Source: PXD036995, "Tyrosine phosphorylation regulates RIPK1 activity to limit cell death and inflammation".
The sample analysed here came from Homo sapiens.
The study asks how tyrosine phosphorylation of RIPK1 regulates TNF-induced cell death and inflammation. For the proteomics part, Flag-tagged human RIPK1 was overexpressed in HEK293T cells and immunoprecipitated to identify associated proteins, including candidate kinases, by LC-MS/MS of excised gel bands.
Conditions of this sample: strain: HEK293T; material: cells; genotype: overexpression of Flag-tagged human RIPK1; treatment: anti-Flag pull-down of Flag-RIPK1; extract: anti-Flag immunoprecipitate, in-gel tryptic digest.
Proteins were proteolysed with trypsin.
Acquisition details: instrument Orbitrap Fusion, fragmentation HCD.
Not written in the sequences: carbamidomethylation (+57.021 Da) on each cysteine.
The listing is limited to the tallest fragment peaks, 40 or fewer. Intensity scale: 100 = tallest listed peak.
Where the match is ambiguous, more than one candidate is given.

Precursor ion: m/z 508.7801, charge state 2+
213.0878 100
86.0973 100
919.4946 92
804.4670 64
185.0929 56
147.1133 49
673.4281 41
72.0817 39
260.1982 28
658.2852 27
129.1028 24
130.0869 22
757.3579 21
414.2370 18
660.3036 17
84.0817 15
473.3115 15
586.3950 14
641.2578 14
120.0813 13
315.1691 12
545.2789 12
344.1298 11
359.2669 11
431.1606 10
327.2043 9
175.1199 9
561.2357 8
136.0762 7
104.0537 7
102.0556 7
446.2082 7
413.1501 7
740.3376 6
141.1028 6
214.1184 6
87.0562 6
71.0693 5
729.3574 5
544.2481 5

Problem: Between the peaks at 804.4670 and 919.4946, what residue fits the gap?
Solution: The gap is 115.0276, which matches aspartate (D), residue mass 115.0269.

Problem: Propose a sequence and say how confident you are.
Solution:
* PDMSLNVIK (confidence 99%)

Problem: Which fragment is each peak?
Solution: immonium V at 72.0817; immonium K-NH3 at 84.0817; immonium L/I at 86.0973; immonium N at 87.0562; immonium M at 104.0537; y(1)-H2O at 129.1028; y(1)-NH3 at 130.0869; y(1) at 147.1133; a(2) at 185.0929; b(2) at 213.0878; internal NV at 214.1184; y(2) at 260.1982; internal SLN at 315.1691; internal LNV at 327.2043; b(3) at 344.1298; y(3) at 359.2669; b(4)-H2O at 413.1501; internal SLNV at 414.2370; b(4) at 431.1606; internal MSLN at 446.2082; y(4) at 473.3115; b(5) at 544.2481; y(5) at 586.3950; b(6)-NH3 at 641.2578; b(6) at 658.2852; y(6) at 673.4281; b(7)-NH3 at 740.3376; b(7) at 757.3579; y(7) at 804.4670; y(8) at 919.4946

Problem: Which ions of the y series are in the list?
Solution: y1, y2, y3, y4, y5, y6, y7 and y8.

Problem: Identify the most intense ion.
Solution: m/z 213.0878 is identified as b(2), representing the first 2 residues (PD), charge 1+.